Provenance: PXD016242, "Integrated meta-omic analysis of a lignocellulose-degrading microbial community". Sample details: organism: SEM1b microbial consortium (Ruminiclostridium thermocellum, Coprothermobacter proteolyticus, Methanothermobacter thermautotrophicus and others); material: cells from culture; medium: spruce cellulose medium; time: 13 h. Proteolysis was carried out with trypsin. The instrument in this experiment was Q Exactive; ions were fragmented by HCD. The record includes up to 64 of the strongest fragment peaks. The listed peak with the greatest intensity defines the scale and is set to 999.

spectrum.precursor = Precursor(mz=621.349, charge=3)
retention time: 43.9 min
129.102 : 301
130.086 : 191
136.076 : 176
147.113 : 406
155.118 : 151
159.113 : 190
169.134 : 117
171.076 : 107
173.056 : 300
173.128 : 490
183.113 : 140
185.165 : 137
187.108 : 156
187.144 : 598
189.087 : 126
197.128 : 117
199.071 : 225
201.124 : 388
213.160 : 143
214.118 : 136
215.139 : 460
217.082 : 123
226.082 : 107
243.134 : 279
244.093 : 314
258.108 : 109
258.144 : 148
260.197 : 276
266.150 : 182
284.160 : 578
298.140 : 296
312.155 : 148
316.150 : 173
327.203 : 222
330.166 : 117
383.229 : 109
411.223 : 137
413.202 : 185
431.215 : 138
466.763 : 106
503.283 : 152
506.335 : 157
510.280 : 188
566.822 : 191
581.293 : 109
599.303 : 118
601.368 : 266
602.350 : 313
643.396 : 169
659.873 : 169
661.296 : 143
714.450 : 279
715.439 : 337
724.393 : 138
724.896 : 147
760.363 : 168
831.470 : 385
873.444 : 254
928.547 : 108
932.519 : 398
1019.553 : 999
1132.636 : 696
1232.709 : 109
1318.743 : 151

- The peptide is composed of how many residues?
  17 residues in total.

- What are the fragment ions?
  y1 +K 147.113; y2 +L 260.197; y4 +FV 506.335; y5 +H 643.396; y7 +ST 831.470; y8 +T 932.519; y8²⁺ 466.763; y9 +S 1019.553; y9²⁺ 510.280; y10 +L 1132.636; y10²⁺ 566.822; y12 +SV 1318.743; y12²⁺ 659.873; y13²⁺ +E 724.393; b2 +LS 201.124; y1-H2O 129.102; y1-NH3 130.086; b2-H2O 183.113; b3-H2O 284.160; a2 173.128; internal SV-CO 159.113; internal ST-H2O 171.076; internal VL-CO 185.165; internal SV 187.108; internal TL-CO 187.144; internal ST 189.087; internal TL-H2O 197.128; internal ES-H2O 199.071; internal VL 213.160; internal TL 215.139; internal ES 217.082; internal LE 243.134; internal ESV-H2O 298.140; internal LES-H2O 312.155; internal ESV 316.150; internal LES 330.166; internal STLE 431.215; y13²⁺ M+1 724.896

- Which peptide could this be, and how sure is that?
  LSTLESVLSTSTHFVLK
Certainty: 99%
Other contenders: -

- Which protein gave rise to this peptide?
  Transcriptional regulator, AsnC family (Cthe_0362, A3DCC1, Acetivibrio thermocellus), residues 121 to 137.

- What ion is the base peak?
  m/z 1019.553 is assigned as y9, that is, the last 9 residues (STSTHFVLK), charge 1+.

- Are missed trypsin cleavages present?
  Zero.

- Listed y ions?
  y1, y2, y4, y5, y7, y8, y9, y10, y12 and y13.